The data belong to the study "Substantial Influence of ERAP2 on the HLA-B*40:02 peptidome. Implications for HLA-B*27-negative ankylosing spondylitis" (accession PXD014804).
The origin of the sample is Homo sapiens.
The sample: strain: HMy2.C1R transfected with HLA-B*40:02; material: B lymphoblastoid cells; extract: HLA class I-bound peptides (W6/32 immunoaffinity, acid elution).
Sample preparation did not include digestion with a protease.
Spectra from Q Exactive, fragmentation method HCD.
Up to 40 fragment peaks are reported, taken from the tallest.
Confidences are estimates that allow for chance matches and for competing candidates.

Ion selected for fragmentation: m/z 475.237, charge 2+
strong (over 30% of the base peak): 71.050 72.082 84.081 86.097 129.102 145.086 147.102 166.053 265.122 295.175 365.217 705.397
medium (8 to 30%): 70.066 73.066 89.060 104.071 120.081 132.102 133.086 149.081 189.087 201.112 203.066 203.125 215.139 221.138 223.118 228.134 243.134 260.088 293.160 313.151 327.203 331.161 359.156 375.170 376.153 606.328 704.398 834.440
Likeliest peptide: SDGVVVQVM[Oxidation]
Confidence: 99%
PTMs: oxidation on M9 | Formula: C39H68N10O15S | Calculated mass: 948.4586 Da | Backbone bonds with an ion: 5 of 8 | Order taken from the database: S1-D2, V5-Q7
Peak labels: y1 +M[Oxidation] 166.05, y2 +V 265.12, b2 +SD 203.07, b3 +G 260.09, b4 +V 359.16, y3-H2O 375.17, y3-NH3 376.15, a4 331.16, internal VVQ 327.20, immonium V 72.08